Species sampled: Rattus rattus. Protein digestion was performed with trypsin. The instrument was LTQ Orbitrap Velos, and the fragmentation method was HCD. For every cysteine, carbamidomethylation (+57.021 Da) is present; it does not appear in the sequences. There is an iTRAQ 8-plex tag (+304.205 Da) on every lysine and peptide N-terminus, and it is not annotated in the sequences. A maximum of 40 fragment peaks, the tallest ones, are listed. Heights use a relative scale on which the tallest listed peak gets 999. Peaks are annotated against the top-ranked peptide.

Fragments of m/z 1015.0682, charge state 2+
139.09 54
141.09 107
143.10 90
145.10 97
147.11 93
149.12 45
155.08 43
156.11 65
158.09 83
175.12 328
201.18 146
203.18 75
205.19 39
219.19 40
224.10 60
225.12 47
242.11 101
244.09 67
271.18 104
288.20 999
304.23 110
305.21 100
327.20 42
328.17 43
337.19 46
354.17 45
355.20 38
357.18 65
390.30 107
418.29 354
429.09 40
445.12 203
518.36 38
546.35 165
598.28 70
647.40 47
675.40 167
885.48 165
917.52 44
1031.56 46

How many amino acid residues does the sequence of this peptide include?
16 residues.

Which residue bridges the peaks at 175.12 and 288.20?
Gap 113.08: leucine or isoleucine (L/I), residue mass 113.08.

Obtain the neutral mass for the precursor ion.
With 1.00728 as the proton mass, (m/z − 1.00728) × 2 = 2028.122 Da.

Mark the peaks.
175.12 → y1 +R
288.20 → y2 +L
885.48 → y9
418.29 → b1 +I
546.35 → b2 +Q
675.40 → b3 +E
917.52 → b5 +LE
1031.56 → b6 +N
158.09 → y1-NH3
271.18 → y2-NH3
390.30 → a1
518.36 → a2
647.40 → a3
155.08 → int(PG)
224.10 → int(PGS-H2O)
242.11 → int(PGS)
244.09 → int(EN)
355.20 → int(LPGS)
357.18 → int(LEN)
305.21 → cleaved tag

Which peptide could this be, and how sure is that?
IQELENLPGSLAGDLR
How sure: near certain